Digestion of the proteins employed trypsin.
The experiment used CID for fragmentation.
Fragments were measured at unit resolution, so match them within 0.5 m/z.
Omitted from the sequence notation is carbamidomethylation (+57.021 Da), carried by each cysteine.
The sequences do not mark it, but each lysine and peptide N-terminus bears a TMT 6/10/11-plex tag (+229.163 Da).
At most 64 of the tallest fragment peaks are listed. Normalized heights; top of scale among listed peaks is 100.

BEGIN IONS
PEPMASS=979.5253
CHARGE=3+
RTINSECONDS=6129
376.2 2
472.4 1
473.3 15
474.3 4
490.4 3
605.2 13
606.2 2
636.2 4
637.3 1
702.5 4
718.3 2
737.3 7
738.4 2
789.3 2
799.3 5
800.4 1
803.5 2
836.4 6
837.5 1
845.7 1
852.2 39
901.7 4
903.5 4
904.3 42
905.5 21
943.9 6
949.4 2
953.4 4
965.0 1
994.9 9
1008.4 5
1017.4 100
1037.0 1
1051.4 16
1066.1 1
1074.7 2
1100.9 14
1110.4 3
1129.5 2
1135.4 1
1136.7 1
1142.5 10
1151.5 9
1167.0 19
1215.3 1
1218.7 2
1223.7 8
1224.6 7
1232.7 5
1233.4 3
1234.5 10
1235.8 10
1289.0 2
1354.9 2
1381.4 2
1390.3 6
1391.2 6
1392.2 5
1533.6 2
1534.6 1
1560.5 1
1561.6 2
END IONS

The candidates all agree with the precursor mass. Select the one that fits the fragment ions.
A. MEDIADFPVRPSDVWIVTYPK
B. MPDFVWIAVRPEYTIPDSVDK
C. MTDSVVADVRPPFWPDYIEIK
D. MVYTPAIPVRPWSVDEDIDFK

MEDIADFPVRPSDVWIVTYPK, labeled A. Series b and y, matched ions: 30 for A, 4 for B, 5 for C and 4 for D.

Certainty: 99%
Matched peaks:
  1017.4 y15++
  904.3 b6
  852.2 b13++
  905.5 b6 13C
  1167.0 y18++
  1051.4 b7
  473.3 y2
  1100.9 b17++ or y17-H2O++
  605.2 b3
  1142.5 b18-NH3++ or b18-H2O++
  1234.5 y8
  994.9 b15++
  1151.5 b18++
  1223.7 b19-H2O++
  737.3 y4
  836.4 y5
  943.9 y14++
  1232.7 b19++
  474.3 y2 13C
  702.5 b10++
  636.2 y3
  606.2 b3 13C
  376.2 y1
  718.3 b4
  738.4 y4 13C
  789.3 b5
  837.5 y5 13C
  637.3 y3 13C